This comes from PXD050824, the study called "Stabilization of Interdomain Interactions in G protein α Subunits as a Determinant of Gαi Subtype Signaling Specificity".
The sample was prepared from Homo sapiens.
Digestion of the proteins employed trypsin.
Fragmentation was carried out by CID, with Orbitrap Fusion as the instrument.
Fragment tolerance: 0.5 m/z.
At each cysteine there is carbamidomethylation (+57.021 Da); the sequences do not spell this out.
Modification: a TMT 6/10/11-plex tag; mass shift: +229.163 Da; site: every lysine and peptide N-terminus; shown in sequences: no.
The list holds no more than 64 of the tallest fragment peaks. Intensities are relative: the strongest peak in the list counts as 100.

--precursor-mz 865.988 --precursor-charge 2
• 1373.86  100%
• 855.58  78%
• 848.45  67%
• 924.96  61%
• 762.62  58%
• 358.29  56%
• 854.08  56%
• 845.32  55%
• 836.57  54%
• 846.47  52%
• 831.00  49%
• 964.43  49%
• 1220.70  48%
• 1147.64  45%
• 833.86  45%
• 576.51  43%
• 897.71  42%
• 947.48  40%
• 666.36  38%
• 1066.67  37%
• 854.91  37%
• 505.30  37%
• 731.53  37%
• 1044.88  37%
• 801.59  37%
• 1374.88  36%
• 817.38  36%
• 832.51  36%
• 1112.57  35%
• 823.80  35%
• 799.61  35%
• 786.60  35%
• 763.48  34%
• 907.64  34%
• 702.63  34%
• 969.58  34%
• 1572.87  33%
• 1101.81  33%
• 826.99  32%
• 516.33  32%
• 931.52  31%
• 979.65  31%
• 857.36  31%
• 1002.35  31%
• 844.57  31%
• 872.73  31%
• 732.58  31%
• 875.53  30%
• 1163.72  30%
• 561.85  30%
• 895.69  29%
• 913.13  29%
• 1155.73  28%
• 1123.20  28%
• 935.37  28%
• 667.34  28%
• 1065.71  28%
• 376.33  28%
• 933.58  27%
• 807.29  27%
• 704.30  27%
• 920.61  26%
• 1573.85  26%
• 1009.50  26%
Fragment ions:
m/z 376.33: y1 +K
m/z 505.30: y2 +E
m/z 576.51: y3 +A
m/z 762.62: y4 +W
m/z 875.53: y5 +L
m/z 1163.72: y7 +CQ
m/z 1373.86: y9 +PL
m/z 358.29: b1 +Q
m/z 969.58: b6
m/z 1155.73: b7 +W
m/z 857.36: precursor-H2O^2
m/z 763.48: y4+i
m/z 1374.88: y9+i
Hits:
* QPLCQLWAEK [90%]
Modified residues: only the fixed ones
Share of listed intensity explained: 22%
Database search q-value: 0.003
Taxon: Homo sapiens